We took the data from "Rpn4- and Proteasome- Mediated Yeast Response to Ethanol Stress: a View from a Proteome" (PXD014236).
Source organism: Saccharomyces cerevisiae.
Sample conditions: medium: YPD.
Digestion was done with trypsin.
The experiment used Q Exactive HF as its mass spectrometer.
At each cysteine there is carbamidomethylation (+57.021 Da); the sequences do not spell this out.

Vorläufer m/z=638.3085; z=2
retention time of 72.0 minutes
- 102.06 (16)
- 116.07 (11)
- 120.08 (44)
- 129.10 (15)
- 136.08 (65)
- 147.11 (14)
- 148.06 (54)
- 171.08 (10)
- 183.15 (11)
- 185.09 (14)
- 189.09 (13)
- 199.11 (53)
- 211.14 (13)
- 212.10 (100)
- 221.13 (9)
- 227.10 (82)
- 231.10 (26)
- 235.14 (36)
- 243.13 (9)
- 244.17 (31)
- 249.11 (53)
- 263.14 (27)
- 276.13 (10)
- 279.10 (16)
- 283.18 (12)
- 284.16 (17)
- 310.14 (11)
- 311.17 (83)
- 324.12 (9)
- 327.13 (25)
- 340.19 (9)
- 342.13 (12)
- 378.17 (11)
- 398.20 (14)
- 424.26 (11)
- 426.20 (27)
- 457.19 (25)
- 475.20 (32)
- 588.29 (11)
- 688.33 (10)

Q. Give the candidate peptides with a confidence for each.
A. YVDPNVLPETE
Match probability: 99%

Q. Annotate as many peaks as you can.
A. 102.06 -> imm E, 136.08 -> imm Y, 148.06 -> y1, 231.10 -> y2-H2O, 235.14 -> a2, 249.11 -> y2, 263.14 -> b2, 311.17 -> internal PNV, 327.13 -> internal DPN, 340.19 -> internal LPE, 378.17 -> b3, 424.26 -> internal PNVL, 426.20 -> internal VDPN, 457.19 -> y4-H2O, 475.20 -> y4, 588.29 -> y5, 688.33 -> b6